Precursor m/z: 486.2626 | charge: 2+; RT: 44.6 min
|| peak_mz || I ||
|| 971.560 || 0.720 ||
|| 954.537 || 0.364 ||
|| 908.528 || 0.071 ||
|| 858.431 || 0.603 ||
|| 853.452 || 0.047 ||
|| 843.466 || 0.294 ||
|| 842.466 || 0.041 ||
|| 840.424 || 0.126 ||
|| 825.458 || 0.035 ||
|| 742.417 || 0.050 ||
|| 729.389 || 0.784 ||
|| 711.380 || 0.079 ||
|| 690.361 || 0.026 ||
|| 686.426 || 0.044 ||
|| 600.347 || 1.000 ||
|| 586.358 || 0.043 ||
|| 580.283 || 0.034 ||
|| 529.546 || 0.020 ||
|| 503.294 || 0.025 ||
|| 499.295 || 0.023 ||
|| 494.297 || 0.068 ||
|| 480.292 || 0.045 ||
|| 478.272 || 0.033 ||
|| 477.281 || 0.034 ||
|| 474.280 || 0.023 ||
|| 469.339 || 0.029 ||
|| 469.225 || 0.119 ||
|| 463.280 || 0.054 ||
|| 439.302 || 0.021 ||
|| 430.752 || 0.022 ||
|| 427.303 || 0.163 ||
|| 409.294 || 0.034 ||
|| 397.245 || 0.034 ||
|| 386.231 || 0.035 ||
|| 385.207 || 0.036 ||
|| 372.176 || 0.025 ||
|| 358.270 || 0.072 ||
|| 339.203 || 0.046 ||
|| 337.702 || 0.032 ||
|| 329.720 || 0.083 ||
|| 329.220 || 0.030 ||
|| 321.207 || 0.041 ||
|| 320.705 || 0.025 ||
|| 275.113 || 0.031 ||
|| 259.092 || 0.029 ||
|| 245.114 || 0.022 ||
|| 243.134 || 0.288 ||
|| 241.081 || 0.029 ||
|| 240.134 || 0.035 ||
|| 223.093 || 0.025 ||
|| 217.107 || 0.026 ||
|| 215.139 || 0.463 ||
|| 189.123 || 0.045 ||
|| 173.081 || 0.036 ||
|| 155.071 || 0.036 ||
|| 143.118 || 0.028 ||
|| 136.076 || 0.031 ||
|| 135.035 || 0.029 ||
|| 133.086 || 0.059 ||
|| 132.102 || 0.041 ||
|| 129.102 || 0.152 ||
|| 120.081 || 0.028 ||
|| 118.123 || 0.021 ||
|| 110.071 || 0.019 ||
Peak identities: {"132.10": "y1", "189.12": "y2", "503.29": "y5", "600.35": "y6", "729.39": "y7", "858.43": "y8", "243.13": "b2", "372.18": "b3", "469.23": "b4", "840.42": "b8", "711.38": "y7-H2O", "215.14": "a2", "241.08": "int(EE-H2O)", "259.09": "int(EE)"}
Candidate sequences:
1) IEEPRTGGL (98%)
PTMs: none
Chemical formula: C41H70N12O15
Precursor mass error: +2.4 ppm
Cleavages seen: 6 of 8
Organism: Homo sapiens

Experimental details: The sample derives from Homo sapiens. The sample: material: primary tumor tissue (colon); clinical group: colorectal adenocarcinoma; extract: HLA class I peptides (W6/32 immunoprecipitation). These are peptides measured without any protease digest. The instrument in this experiment was Orbitrap Ascend.